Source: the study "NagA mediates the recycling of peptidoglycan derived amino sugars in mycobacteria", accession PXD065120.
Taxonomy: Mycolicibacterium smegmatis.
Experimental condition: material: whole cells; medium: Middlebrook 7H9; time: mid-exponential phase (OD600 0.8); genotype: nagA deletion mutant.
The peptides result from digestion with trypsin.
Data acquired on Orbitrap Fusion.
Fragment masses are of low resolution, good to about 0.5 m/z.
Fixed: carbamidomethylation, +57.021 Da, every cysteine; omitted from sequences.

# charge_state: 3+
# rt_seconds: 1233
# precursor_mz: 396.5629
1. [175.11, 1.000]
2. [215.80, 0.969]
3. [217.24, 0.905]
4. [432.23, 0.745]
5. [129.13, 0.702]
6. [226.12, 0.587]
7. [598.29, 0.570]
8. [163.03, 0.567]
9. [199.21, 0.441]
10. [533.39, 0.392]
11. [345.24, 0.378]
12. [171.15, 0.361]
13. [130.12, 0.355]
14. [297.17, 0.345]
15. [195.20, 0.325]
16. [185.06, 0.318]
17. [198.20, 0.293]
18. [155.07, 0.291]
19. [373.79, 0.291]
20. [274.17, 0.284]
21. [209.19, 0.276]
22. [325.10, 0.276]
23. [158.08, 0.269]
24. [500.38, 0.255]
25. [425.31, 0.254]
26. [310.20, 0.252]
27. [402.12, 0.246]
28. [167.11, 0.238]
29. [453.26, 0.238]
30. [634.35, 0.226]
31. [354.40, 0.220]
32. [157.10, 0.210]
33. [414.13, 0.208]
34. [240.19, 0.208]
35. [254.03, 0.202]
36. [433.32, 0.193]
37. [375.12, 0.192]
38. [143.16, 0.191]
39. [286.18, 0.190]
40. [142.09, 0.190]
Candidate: KPGAVTTTSAVR [almost certain, 99%]
Chemical formula: C50H90N16O17; Precursor mass error: -0.1 ppm; Explained intensity: 36%; Bonds covered: 8 of 11; Observed mass: 1186.667 Da
Interpreted peaks: 175.11 -> y1, 274.17 -> y2, 345.24 -> y3, 432.23 -> y4, 533.39 -> y5, 634.35 -> y6, 226.12 -> b2, 142.09 -> b3++, 157.10 -> y1-H2O, 158.08 -> y1-NH3, 198.20 -> a2, 425.31 -> a5, 453.26 -> b5 or y9++, 433.32 -> y4 iso1